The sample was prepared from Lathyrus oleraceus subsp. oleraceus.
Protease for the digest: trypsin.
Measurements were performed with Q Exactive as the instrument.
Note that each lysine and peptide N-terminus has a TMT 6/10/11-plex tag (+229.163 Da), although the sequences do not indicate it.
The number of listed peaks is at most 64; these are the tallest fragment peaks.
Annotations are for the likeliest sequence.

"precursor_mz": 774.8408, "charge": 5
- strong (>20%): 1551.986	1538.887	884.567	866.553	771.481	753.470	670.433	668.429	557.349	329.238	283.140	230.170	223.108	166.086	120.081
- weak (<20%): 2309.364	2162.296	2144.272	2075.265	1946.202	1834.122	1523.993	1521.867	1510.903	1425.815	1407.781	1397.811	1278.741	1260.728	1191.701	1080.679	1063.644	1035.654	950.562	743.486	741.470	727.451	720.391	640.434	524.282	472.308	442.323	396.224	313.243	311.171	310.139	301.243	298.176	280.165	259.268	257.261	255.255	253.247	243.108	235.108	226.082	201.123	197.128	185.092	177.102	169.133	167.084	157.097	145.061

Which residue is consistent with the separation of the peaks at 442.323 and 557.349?
The gap is 115.026, which matches aspartate (D), residue mass 115.027.

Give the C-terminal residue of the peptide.
Phenylalanine [F].

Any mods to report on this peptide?
The answer is no.

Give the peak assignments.
  166.086 y1 +F
  223.108 y2 +G
  310.139 y3 +S
  720.391 y7
  329.238 b1 +V
  442.323 b2 +L
  557.349 b3 +D
  670.433 b4 +L
  771.481 b5 +T
  884.567 b6 +I
  1080.679 b8 +PV
  1551.986 b10 +NK
  1834.122 b13 +PGQ
  2075.265 b15 +LQ
  2162.296 b16 +S
  2309.364 b17 +F
  753.470 b5-H2O
  866.553 b6-H2O
  2144.272 b16-H2O
  301.243 a1
  743.486 a5
  1523.993 a10
  145.061 internal-SG
  157.097 internal-PS-CO
  169.133 internal-PV-CO
  185.092 internal-PS
  197.128 internal-PV
  201.123 internal-LS
  235.108 internal-SF
  243.108 internal-QN
  280.165 internal-PSL-H2O
  283.140 internal-PGQ
  298.176 internal-PSL
  311.171 internal-PVN
  396.224 internal-PGQL
  472.308 internal-NK
  524.282 internal-PGQLQ
  668.429 internal-PVNK
  120.081 immonium F
  230.170 intact tag

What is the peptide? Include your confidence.
VLDLTIPVNKPGQLQSFLLSGTQNQPSLLSGF, 99%

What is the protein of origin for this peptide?
Vicilin (Q702P0, Pisum sativum), residues 119 to 150; number of other genes with the same peptide: 1.